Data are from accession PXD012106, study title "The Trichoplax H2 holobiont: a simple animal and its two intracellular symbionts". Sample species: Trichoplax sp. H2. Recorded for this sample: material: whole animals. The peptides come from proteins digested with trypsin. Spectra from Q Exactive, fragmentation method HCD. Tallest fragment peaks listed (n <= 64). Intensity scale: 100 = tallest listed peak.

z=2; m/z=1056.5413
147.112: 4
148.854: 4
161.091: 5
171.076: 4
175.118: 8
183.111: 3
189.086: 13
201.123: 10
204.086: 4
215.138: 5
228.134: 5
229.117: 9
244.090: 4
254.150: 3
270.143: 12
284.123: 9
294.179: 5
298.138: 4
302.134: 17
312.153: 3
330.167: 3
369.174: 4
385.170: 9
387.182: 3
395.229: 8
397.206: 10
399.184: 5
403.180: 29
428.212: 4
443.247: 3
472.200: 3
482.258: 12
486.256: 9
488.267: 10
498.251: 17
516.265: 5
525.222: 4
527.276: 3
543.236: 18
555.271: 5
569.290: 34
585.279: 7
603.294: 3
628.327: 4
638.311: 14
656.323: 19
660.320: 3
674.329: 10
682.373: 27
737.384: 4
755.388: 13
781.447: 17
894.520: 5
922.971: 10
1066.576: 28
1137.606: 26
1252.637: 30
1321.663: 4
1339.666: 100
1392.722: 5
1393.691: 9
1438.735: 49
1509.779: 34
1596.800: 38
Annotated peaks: 147.11 y1, 161.09 a2, 171.08 b2-H2O, 183.11 int. LS-H2O, 189.09 b2, 201.12 int. LS, 229.12 int. DL, 244.09 int. DAG, 270.14 b3-H2O, 284.12 int. SVD-H2O, 294.18 y2, 302.13 int. SVD, 385.17 b4-H2O, 387.18 int. DLSA, 395.23 y3, 403.18 b4, 482.26 y4, 488.27 a5, 498.25 b5-H2O, 516.27 b5, 569.29 y5, 585.28 b6-H2O, 603.29 b6, 656.32 b7-H2O, 674.33 b7, 682.37 y6, 755.39 y15 2+, 781.45 y7, 894.52 y8, 1066.58 y10, 1137.61 y11, 1252.64 y12, 1321.66 y13-H2O, 1339.67 y13, 1438.74 y14, 1509.78 y15, 1596.80 y16
Ranking:
* TSVDLSAVSDAGDIVLSSTFK | 0.99
Molecular formula: C91H150N22O35 | Mass error: +2.2 ppm | Explained intensity: 80% | Bond coverage: 17 of 20 | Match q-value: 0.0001 | Source protein: Glycosyl hydrolase family 13 catalytic domain-containing protein (TRIADDRAFT_52838, B3RKN9) | Precursor neutral mass: 2111.068 Da | Stretches of unproven order: T1-S2, V3-D4, G12-D13